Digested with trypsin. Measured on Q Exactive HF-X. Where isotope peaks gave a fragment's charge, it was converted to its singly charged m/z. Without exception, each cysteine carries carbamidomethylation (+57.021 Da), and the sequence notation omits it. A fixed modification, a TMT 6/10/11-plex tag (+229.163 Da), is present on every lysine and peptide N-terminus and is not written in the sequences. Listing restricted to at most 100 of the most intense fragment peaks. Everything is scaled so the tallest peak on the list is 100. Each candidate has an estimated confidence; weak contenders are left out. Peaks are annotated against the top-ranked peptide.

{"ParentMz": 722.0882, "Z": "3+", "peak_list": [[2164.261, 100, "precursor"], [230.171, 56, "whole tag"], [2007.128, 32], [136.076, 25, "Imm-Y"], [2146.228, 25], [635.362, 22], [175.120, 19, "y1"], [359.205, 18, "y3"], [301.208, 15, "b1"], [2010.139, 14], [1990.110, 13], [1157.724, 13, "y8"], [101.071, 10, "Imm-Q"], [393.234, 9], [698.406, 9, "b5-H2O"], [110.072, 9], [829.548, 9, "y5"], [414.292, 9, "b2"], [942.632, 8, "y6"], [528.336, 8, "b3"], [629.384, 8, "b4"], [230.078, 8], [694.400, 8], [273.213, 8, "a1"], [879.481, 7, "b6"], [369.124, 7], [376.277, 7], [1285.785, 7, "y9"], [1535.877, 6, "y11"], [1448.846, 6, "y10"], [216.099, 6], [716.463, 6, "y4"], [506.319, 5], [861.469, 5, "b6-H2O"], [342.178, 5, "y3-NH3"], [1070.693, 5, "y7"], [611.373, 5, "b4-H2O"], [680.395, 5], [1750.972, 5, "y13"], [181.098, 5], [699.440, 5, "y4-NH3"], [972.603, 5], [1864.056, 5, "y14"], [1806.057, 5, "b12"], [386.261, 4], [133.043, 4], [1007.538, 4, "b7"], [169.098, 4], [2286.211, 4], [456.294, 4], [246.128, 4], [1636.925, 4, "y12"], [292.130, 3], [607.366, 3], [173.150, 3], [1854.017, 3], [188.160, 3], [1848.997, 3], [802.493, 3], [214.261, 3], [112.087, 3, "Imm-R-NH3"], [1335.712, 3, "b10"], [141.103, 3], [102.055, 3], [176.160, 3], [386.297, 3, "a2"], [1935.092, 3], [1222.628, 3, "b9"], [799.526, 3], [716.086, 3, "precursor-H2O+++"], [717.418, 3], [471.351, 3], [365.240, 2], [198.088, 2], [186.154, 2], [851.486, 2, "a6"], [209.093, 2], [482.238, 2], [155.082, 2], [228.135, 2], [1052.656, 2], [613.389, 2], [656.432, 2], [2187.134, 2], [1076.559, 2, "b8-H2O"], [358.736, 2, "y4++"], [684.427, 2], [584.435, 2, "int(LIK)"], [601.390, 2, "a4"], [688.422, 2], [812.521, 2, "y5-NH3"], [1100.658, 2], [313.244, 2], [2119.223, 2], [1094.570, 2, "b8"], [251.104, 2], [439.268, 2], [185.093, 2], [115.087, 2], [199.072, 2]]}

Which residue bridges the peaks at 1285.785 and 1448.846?
The match is tyrosine (Y): gap 163.061, residue mass 163.063.

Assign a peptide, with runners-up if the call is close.
#1 ALNTSYQSQLIKPSR, 99%